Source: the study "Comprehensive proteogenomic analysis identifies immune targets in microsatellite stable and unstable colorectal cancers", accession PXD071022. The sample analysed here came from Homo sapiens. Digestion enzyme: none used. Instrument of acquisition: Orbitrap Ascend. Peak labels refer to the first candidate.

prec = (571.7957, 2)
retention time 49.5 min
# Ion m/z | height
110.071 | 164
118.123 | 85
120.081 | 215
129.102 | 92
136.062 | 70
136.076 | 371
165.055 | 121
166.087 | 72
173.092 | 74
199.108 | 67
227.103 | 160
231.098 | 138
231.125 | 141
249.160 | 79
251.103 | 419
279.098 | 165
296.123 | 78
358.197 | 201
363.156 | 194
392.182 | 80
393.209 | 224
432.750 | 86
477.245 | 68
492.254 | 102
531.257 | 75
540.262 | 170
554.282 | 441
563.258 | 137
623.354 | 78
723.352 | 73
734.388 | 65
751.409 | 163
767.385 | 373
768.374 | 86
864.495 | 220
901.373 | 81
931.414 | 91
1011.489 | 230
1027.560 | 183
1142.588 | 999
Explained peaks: 358.20 = y3 +PEL | 623.35 = y5 +KH | 751.41 = y6 +Q | 864.50 = y7 +I | 432.75 = y7 2+ | 1027.56 = y8 +Y | 279.10 = b2 +DY | 392.18 = b3 +I | 1011.49 = b8 | 477.25 = y4-H2O | 734.39 = y6-NH3 | 767.39 = b6-H2O | 768.37 = b6-NH3 | 251.10 = a2 | 1142.59 = precursor | 199.11 = internal PE-CO | 227.10 = internal PE | 492.25 = internal KHPE | 110.07 = H immonium | 136.08 = Y immonium
Plausible peptides:
1) DYIQKHPEL | firm
Chemical formula: C52H79N13O16
Calculated mass: 1141.5768 Da
Explained intensity: 62%
Bond coverage: 6 of 8
From protein: Nucleolar transcription factor 1 (UBTF, P17480)
Location: 262-270
Precursor neutral mass: 1141.577 Da